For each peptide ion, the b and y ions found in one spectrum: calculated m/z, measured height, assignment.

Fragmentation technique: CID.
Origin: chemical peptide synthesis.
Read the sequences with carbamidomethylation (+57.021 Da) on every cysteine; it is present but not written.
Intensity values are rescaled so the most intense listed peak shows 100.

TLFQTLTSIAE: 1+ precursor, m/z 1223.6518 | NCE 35
490.266|3.8 "b4"
591.314|7.7 "b5"
704.398|23.1 "b6"
805.445|30.8 "b7"
862.452|7.7 "y8"
892.477|30.8 "b8"
1005.562|100.0 "b9"
1076.599|65.4 "b10"

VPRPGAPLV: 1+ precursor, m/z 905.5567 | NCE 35
328.223|6.0 "y3"
353.230|13.0 "b3"
399.260|1.0 "y4"
507.304|5.0 "b5"
553.334|20.0 "y6"
578.341|10.0 "b6"
709.436|32.0 "y7"
788.478|31.0 "b8"
806.488|100.0 "y8"

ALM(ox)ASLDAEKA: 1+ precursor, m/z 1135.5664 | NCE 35
332.164|5.0 "b3"
403.201|13.0 "b4"
418.230|16.0 "y4"
490.233|10.0 "b5"
533.257|30.0 "y5"
603.317|20.0 "b6"
646.341|24.0 "y6"
718.344|65.0 "b7"
733.373|47.0 "y7"
789.381|23.0 "b8"
804.410|41.0 "y8"
918.424|89.0 "b9"
951.445|3.0 "y9"
1046.519|100.0 "b10"
1064.529|17.0 "y10"

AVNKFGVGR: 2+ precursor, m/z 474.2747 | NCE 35
171.113|9.5 "b2"
175.119|19.0 "y1"
232.140|7.1 "y2"
285.156|9.5 "b3"
331.209|9.5 "y3"
332.200|4.8 "y6(2+)"
388.230|52.4 "y4"
389.222|76.2 "y7(2+)"
413.251|11.9 "b4"
438.756|11.9 "y8(2+)"
535.299|100.0 "y5"
560.319|14.3 "b5"
617.341|2.4 "b6"
663.394|21.4 "y6"
716.409|2.4 "b7"
773.430|4.8 "b8"
777.437|26.2 "y7"

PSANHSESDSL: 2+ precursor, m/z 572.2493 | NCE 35
185.092|2.1 "b2"
219.134|20.0 "y2"
362.156|4.2 "b7(2+)"
370.172|4.2 "b4"
405.672|4.2 "b8(2+)"
421.193|4.2 "y4"
444.688|4.2 "y8(2+)"
463.186|68.4 "b9(2+)"
480.207|3.2 "y9(2+)"
507.231|100.0 "b5"
550.235|7.4 "y5"
594.263|4.2 "b6"
637.268|11.6 "y6"
723.306|22.1 "b7"
774.326|5.3 "y7"
810.338|9.5 "b8"
888.369|3.2 "y8"
925.365|28.4 "b9"
959.406|5.3 "y9"
1012.397|8.4 "b10"
1046.438|4.2 "y10"

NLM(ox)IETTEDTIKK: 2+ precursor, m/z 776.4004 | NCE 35
228.134|5.0 "b2"
275.208|6.0 "y2"
375.170|40.0 "b3"
388.292|3.0 "y3"
488.254|11.0 "b4"
489.340|29.0 "y4"
532.777|2.0 "y9(2+)"
589.319|6.0 "y10(2+)"
604.366|20.0 "y5"
617.296|12.0 "b5"
662.837|99.0 "y11(2+)"
703.348|2.0 "b12(2+)"
718.344|9.0 "b6"
719.379|29.0 "y12(2+)"
733.409|15.0 "y6"
819.392|3.0 "b7"
834.457|30.0 "y7"
935.504|68.0 "y8"
948.434|4.0 "b8"
1063.461|9.0 "b9"
1064.547|100.0 "y9"
1164.509|4.0 "b10"
1177.631|76.0 "y10"
1277.593|5.0 "b11"
1324.667|24.0 "y11"
1405.688|1.0 "b12"